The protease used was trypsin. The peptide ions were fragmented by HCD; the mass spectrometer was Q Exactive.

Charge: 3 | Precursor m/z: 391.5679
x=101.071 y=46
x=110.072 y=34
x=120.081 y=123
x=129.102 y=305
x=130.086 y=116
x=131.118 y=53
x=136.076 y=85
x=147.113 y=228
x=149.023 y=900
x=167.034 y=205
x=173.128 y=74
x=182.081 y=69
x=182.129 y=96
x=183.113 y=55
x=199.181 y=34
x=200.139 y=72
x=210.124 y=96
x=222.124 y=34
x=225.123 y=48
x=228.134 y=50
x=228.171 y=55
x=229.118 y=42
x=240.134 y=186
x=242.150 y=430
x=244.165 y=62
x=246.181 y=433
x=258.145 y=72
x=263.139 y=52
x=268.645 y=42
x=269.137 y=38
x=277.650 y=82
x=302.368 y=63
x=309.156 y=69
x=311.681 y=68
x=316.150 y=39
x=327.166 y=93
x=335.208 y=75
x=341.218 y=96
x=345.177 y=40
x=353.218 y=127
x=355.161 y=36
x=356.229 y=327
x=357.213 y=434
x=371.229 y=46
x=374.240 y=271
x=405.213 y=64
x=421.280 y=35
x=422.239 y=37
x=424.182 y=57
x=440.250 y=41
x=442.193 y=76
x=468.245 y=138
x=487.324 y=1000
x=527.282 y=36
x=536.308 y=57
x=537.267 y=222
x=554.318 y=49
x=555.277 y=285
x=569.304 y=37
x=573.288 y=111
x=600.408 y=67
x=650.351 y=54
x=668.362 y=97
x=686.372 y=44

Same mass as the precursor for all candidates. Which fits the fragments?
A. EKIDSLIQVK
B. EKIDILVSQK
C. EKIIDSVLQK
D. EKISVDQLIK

A fits best. The b and y ion matches total 10 for A, 3 for B, 6 for C and 3 for D.

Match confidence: 0.99
Peak annotations: y1 = 147.11, y2 = 246.18, y3 = 374.24, y4 = 487.32, y4++ = 244.17, y5 = 600.41, b2 = 258.15, b3 = 371.23, b5 = 573.29, b6 = 686.37, y1-H2O = 129.10, y1-NH3 = 130.09, y2-H2O = 228.17, y3-H2O = 356.23, y3-NH3 = 357.21, b2-H2O = 240.13, b3-H2O = 353.22, b4-H2O = 468.25, b5-H2O = 555.28, b6-H2O = 668.36, int. QV-CO = 200.14, int. QV = 228.13, int. ID = 229.12, int. IQ = 242.15, int. IDS = 316.15, int. IQV = 341.22, imm Q = 101.07